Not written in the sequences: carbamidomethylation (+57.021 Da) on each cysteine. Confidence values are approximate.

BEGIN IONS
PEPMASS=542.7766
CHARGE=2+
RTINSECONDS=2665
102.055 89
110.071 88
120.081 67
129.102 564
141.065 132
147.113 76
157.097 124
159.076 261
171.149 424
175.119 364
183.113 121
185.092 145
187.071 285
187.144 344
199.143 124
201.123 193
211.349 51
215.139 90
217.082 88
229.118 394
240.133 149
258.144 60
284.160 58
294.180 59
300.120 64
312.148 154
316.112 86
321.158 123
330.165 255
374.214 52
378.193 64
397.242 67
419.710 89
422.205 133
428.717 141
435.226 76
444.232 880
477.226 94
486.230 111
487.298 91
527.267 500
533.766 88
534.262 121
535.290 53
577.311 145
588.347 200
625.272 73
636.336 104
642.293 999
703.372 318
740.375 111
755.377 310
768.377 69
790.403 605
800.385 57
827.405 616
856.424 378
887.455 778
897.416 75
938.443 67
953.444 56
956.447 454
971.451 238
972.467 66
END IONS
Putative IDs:
1) KESYSALMR - 95%
Mods: none
Chemical formula: C46H77N13O15S
Share of listed intensity explained: 17%
Bonds covered: 5 of 8
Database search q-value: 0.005
Order not shown by the fragments: S5-M8
What each peak is:
102.055 imm. E
175.119 y1
240.133 b2-18
258.144 b2
533.766 precursor-18^2
534.262 precursor-17^2
577.311 y5
740.375 y6
827.405 y7
938.443 y8-18
956.447 y8

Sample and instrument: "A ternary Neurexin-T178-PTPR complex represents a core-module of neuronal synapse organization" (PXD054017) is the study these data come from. Species listed for the study: Mus musculus and Rattus norvegicus. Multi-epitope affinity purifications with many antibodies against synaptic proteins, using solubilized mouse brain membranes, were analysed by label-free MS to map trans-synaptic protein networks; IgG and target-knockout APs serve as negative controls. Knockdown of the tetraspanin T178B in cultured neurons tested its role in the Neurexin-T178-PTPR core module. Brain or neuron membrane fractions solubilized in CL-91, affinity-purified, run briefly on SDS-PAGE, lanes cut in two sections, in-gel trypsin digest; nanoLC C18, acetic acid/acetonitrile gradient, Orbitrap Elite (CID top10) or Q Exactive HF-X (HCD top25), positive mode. Sample details: material: brain membrane fraction; treatment: none (input membranes); method: Q Exactive HF-X, HCD top25. Proteolysis: trypsin. Peptide fragmentation: HCD.